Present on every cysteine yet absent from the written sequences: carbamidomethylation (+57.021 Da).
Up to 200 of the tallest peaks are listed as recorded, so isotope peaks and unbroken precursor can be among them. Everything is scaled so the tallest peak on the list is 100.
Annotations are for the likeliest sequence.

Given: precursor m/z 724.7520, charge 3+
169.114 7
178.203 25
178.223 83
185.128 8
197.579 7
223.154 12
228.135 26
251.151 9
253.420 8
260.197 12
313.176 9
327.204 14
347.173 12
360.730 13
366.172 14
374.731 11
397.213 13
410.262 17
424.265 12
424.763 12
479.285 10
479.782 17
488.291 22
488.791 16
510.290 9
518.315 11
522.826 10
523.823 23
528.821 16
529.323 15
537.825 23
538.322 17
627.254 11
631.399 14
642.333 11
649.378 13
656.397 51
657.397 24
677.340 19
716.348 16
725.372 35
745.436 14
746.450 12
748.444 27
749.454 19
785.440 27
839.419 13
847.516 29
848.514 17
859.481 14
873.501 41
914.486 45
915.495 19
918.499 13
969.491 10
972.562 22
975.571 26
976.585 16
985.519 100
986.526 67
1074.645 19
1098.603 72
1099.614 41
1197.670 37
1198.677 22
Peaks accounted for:
ion	m/z
y9	985.519
y10	1098.603
y9 iso1	986.526
y6	656.397
y8	914.486
y10 iso1	1099.614
y11	1197.670
b7	847.516
b6	748.444
y7	785.440
b8	975.571
internal VQ	228.135
y6 iso1	657.397
b9^2	537.825
y11 iso1	1198.677
b8^2	488.291
b9	1074.645
y8 iso1	915.495
b6 iso1	749.454
b8-17^2	479.782
b7 iso1	848.514
b9^2 iso1	538.322
b8^2 iso1	488.791
b9-18^2	528.821
b9-18^2 iso1	529.323
internal VVQ	327.204
b5	649.378
a2	223.154
b7^2	424.265
y2	260.197
b7^2 iso1	424.763
b6^2	374.731
b8-18^2	479.285
b2	251.151
internal PEAVL	510.290
internal LA	185.128
Top candidate: HIGK[GG]VVVQVLAEEPEAVLK
Conf.: confident
Modified residues: a diglycine remnant of ubiquitin on K4
Theoretical neutral mass: 2171.2314 Da
Precursor error: +1.3 ppm
Explained intensity: 64%
Cleavages seen: 11 of 18
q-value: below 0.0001
Species: Homo sapiens
Observed mass: 2171.234 Da
Order not fixed by the main ion series: H1-I2, G3-V5, P14-V17, L18-K19

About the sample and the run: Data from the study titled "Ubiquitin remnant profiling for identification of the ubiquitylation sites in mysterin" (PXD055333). organism=Homo sapiens. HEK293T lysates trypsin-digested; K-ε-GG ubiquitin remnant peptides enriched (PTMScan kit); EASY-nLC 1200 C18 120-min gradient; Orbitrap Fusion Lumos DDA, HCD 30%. Sample details: strain: HEK293T; material: cells; genotype: mysterin RING finger mutant (H4014N) overexpression; extract: K-ε-GG ubiquitin remnant peptide enrichment. The sample was digested using trypsin. These are HCD spectra acquired on Orbitrap Fusion Lumos.